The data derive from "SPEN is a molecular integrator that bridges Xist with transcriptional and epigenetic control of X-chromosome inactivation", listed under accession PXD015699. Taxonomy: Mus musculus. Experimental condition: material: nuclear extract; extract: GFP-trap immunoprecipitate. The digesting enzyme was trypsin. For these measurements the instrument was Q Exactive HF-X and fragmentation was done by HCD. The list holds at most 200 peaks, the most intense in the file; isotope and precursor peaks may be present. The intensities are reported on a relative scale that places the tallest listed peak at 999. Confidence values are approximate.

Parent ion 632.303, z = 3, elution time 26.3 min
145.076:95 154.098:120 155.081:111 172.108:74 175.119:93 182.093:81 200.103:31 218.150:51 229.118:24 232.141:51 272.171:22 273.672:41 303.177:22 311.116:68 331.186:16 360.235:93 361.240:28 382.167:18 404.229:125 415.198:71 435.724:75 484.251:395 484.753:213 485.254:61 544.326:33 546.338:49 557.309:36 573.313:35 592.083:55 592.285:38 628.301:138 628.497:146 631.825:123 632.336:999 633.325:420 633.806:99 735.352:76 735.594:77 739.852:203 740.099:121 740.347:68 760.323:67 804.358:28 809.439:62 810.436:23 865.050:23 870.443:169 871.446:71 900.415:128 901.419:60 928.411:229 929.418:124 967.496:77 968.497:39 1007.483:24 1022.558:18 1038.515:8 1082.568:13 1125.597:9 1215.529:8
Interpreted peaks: 175.119: y1, 303.177: y2, 573.313: y5, 870.443: y8, 435.724: y8^2, 967.496: y9, 484.251: y9^2, 760.323: b7, 928.411: b9, 900.415: a9, 484.753: y9^2+i, 485.254: y9^2+2i, 871.446: y8+i, 901.419: a9+i, 929.418: b9+i, 968.497: y9+i
Proposed peptide: DRSQGESPAPPAEAAQQR
Chance of being right: 0.90
PTMs: none | Chemical formula: C76H123N27O30 | Intensity explained: 32% | Bonds covered: 6 of 17 | Taxon: Mus musculus | Residues whose order the peaks leave open: D1-S7, P8-A9, P11-E13, A14-Q16